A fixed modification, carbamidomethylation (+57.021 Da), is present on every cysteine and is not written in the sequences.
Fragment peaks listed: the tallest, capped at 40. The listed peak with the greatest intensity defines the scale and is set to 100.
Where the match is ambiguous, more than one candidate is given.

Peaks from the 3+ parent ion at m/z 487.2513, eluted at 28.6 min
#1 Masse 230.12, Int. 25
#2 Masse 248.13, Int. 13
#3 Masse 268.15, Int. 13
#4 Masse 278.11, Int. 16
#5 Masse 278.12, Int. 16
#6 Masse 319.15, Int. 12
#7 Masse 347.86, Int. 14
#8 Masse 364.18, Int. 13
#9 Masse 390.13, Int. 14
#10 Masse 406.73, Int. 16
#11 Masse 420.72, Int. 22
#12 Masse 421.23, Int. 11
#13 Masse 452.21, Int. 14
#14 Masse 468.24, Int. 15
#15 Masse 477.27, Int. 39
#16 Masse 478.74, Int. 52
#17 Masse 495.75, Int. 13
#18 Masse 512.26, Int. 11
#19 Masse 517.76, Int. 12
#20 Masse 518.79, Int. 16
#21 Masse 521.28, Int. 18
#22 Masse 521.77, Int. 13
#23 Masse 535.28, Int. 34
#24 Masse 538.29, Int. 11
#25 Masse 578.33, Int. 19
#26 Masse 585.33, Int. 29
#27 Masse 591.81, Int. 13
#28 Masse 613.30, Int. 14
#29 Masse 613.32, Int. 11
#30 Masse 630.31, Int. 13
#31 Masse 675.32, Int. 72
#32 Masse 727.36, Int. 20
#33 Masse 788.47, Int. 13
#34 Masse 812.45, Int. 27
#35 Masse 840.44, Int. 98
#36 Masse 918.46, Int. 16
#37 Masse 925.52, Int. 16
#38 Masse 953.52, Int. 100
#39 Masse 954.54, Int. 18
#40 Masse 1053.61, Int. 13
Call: QQQTLQLQEESK, probability 0.45; AGGAGRSAEQSRGAGK, probability 0.10
Observed mass: 1458.732 Da
Interpreted peaks (top candidate):
* 538.29 = y9^2+
* 727.36 = b6
* 840.44 = b7

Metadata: Sample organism: Homo sapiens. Conditions of this sample: material: esophagogastric junction tissue. For digestion, trypsin was used. The instrument was autoflex.